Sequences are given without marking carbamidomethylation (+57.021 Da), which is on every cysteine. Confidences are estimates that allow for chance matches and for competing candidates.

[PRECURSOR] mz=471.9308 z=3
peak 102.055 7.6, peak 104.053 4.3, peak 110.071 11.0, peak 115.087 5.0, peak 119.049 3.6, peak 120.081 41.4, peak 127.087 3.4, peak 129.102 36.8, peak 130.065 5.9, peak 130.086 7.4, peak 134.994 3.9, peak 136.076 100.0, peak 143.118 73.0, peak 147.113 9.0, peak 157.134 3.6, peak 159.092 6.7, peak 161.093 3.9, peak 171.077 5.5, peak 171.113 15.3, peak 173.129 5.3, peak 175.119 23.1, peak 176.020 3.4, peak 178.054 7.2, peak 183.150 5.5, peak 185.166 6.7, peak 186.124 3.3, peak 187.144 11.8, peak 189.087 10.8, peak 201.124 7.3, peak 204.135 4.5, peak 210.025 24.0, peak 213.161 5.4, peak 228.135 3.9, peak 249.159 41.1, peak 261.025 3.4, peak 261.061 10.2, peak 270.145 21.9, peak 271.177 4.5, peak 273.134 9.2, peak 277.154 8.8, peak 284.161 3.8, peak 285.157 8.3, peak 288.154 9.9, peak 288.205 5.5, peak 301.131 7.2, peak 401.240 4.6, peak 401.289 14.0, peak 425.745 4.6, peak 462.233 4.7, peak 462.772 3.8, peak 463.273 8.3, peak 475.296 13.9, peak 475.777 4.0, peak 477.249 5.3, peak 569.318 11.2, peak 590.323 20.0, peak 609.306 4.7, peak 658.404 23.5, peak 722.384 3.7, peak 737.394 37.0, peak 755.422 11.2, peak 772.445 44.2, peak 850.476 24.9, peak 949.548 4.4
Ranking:
#1 YLSTVLFDATRK | 99%
Modified residues: none
Calculated mass: 1412.7664 Da
Precursor error: +3.0 ppm
Intensity explained: 47%
Bond coverage: 7 of 11
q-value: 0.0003
Neutral mass: 1412.771 Da
Annotation: 147.113 is y1 | 475.296 is y4 | 590.323 is y5 | 737.394 is y6 | 850.476 is y7 | 425.745 is y7(2+) | 949.548 is y8 | 569.318 is y10(2+) | 277.154 is b2 | 129.102 is y1-H2O | 130.086 is y1-NH3 | 249.159 is a2 | 270.145 is internal STV-H2O | 288.154 is internal STV | 401.240 is internal LSTV | 120.081 is imm. F | 136.076 is imm. Y

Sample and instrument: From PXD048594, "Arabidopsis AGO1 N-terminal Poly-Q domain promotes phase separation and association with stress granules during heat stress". The sample comes from Arabidopsis thaliana. Sample details: material: seedlings, GFP immunoprecipitate. Digested with trypsin. The measurements were made on Q Exactive Plus.